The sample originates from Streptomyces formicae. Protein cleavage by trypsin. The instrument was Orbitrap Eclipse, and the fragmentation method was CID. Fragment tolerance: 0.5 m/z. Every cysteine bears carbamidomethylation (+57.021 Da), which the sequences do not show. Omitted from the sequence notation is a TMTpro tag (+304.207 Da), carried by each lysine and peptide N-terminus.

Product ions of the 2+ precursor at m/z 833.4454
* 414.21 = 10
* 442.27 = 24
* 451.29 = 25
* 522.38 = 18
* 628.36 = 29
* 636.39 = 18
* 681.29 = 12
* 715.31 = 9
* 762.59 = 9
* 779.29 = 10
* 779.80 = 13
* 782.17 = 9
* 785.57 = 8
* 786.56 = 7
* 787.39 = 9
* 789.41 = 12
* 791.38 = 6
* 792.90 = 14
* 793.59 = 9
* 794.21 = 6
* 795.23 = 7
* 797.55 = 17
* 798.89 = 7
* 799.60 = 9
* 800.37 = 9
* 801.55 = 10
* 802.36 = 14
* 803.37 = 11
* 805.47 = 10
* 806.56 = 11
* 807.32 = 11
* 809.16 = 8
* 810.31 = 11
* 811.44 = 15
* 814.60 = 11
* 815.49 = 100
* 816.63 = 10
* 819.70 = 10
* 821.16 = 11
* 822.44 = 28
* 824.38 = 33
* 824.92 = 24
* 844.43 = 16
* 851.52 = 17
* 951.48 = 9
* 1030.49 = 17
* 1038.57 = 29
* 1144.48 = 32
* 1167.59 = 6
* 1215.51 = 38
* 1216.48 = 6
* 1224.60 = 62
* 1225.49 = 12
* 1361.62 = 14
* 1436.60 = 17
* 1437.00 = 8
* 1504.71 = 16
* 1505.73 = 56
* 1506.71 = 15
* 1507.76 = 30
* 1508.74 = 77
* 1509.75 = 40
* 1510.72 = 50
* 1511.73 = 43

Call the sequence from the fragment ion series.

Since the precursor at m/z 833.4454 has charge 2+, its neutral mass is 1664.876 Da.

y series from the C-terminal end, starting value H2O + H+ (19.018):
y1 451.29: +432.27 = K(+304.21)
y2 522.38: +71.09 = A
y3 636.39: +114.01 = N
y4 822.44: +186.05 = W
y5 951.48: +129.04 = E
y6 1038.57: +87.09 = S
y7 1167.59: +129.02 = E
y8 1224.60: +57.01 = G
Remainder from the last y ion to MH+: 441.28 = H with the terminal +304.21

b series, N-terminal residue first, counted from a proton (1.007):
b1 442.27: +441.26 = H with the terminal +304.21
b 628.36: +186.09 = a gap, perhaps W, or A + D, or E + G, or S + V
b 715.31: +86.95 = S
b 844.43: +129.12 = E
b 1030.49: +186.06 = W
b 1144.48: +113.99 = N
b 1215.51: +71.03 = A
Delta mass, final b ion to full peptide (MH+ minus water): 432.36 = K(+304.21)

The matched peptide is HGESEWNAK, calculated mass 1664.877 Da.

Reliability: 0.99
What each peak is:
451.29	y1
522.38	y2
636.39	y3
822.44	y4
951.48	y5
1038.57	y6
1167.59	y7
1224.60	y8
442.27	b1
628.36	b3
715.31	b4
844.43	b5
1030.49	b6
1144.48	b7
1215.51	b8
805.47	y4-NH3
414.21	a1
824.38	precursor-H2O^2
1216.48	b8+i
1225.49	y8+i